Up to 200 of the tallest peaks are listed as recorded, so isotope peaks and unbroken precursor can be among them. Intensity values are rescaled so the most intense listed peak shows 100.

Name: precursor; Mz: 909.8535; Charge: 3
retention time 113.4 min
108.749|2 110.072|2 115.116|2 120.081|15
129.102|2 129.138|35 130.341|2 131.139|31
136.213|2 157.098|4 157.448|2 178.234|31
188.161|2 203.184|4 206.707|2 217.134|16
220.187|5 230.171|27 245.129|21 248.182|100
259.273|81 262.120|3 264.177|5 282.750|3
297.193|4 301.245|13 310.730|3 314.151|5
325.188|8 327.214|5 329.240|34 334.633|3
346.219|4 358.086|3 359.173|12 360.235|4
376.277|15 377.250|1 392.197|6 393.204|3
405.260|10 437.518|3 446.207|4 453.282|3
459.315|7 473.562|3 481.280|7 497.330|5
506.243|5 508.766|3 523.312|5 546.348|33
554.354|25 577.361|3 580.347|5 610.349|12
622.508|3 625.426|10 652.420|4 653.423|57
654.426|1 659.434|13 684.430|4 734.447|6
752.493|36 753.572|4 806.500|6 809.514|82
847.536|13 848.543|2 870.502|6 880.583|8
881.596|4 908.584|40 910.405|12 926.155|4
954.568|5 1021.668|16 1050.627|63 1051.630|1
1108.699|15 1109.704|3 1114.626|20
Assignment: [+229.1629]-VPAGVVGVISPFNFPFFLSM[+15.9949]K[+229.1629], 99%
Formula: C127[13C]8H205N25[15N]2O30S
Matched intensity: 58%
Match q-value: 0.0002
Protein: Benzaldehyde dehydrogenase YfmT (yfmT, O06478)
Taxon: Bacillus subtilis
Neutral mass: 2726.539 Da
Order not shown by the fragments: P2-A3, V8-I9, P11-F14, P15-F16, F17-L18
Assigned peaks:
y1	376.277
y2	523.312
y3	610.349
y5	870.502
y7	1114.626
b1	329.240
b3	497.330
b4	554.354
b5	653.423
b6	752.493
b7	809.514
b9	1021.668
b10	1108.699
y2-CH4SO	459.315
y3-CH4SO	546.348
y4-CH4SO	659.434
y5-CH4SO	806.500
y7-CH4SO	1050.627
a1	301.245
a5	625.426
PAGV internal	325.188
PFN internal	359.173
FPF internal	392.197
SPFN internal	446.207
PAGVVG internal	481.280
PFNF internal	506.243
immonium F	120.081
cleaved tag	230.171
reporter ion	129.138
reporter ion	131.139
FPF internal isotope	393.204
b5 isotope	654.426
y7-CH4SO isotope	1051.630
b10 isotope	1109.704

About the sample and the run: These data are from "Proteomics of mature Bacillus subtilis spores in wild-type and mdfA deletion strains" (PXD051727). Taxonomy: Bacillus subtilis PY79. Recorded for this sample: strain: PY79; material: mature spores; extract: high pH reversed-phase peptide fraction; fraction: 8. Protease: trypsin. The instrument in this experiment was Orbitrap Fusion.